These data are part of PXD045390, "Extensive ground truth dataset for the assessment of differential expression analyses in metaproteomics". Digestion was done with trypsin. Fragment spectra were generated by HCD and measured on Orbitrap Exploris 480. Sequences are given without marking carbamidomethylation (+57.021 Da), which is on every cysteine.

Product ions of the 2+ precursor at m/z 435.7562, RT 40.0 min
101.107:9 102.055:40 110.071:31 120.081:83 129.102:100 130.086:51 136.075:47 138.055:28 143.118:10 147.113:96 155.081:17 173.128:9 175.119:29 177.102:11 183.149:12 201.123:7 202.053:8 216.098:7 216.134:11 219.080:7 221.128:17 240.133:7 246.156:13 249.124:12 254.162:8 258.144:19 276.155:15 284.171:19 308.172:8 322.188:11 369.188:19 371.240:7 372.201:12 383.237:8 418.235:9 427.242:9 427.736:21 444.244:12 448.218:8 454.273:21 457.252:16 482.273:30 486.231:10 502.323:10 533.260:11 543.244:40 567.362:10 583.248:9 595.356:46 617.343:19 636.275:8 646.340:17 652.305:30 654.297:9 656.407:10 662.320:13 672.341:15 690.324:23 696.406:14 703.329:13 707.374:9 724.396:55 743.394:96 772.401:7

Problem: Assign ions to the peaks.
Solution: 129.102 = y1-H2O | 147.113 = y1 | 724.396 = b6 | 130.086 = y1-NH3 | 595.356 = b5 | 102.055 = immonium E | 482.273 = b4 | 369.188 = b3 | 258.144 = y2-H2O | 276.155 = y2 | 696.406 = a6 | 567.362 = a5 | 502.323 = y4 | 101.107 = immonium K | 707.374 = b6-NH3 | 427.242 = p-NH3++ | 254.162 = b2

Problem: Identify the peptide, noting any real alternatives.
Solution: RPDLLEK
Confidence: very likely
Next best: nothing close

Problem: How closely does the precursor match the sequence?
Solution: Taking 435.7558 as the calculated m/z, the error equals +0.9 ppm.

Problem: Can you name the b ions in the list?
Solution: b2, b3, b4, b5 and b6.

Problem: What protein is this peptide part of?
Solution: tRNA (guanine-N(1)-)-methyltransferase (trmD, Q1MAK3, Rhizobium johnstonii), residues 221 to 227; it is shared, with other genes numbering 8.

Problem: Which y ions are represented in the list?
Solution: y1, y2 and y4.